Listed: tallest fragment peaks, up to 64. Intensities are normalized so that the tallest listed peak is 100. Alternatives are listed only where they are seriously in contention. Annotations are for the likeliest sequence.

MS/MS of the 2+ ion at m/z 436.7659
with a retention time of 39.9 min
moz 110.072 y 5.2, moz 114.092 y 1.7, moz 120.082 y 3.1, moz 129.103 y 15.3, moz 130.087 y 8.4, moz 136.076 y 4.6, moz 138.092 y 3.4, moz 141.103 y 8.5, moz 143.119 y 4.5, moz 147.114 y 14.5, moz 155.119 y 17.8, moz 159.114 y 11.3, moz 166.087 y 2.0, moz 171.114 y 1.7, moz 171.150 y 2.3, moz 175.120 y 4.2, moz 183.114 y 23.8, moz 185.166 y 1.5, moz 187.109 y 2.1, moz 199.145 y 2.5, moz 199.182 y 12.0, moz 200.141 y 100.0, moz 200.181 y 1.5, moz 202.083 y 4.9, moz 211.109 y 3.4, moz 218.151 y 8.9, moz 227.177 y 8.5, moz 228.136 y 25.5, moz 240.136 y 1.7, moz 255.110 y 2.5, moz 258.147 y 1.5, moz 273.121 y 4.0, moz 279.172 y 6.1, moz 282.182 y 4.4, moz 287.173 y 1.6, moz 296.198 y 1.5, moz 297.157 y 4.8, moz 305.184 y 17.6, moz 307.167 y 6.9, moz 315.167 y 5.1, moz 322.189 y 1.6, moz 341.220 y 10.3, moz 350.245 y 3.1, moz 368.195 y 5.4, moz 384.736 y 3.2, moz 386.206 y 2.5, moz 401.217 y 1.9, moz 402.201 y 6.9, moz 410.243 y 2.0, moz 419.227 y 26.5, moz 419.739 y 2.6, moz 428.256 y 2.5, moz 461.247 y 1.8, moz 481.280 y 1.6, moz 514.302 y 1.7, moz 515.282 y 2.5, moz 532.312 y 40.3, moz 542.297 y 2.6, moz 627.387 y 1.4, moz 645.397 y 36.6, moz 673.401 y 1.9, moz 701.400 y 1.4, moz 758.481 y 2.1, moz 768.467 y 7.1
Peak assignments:
y1 +K	147.114
y2 +A	218.151
y3 +S	305.184
y4 +N	419.227
y5 +I	532.312
y6 +I	645.397
y7 +L	758.481
b2 +NL	228.136
b3 +I	341.220
y1-18	129.103
y1-17	130.087
y3-18	287.173
y4-18	401.217
y4-17	402.201
y5-18	514.302
y5-17	515.282
y5-17^2	258.147
y6-18	627.387
b2-17	211.109
a2	200.141
p-17^2	428.256
internal-LI-28	199.182
internal-NS	202.083
internal-LI	227.177
internal-NSA-18	255.110
internal-NSA	273.121
internal-INS-18	297.157
internal-INS	315.167
internal-INSA	386.206
Proposed peptides:
#1 NLIINSAK 99%
PTMs: none
Chemical formula: C38H69N11O12
Calculated monoisotopic mass: 871.5127 Da
Intensity explained: 70%
Bonds covered: 7 of 7
Stretches of unproven order: none

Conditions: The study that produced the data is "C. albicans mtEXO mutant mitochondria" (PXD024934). The sample comes from Candida albicans. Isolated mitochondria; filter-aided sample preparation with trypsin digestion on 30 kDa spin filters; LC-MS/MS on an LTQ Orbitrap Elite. The sample: material: isolated mitochondria; extract: FASP trypsin digest. The protease here was trypsin. Instrument: LTQ Orbitrap Elite; fragmentation: HCD.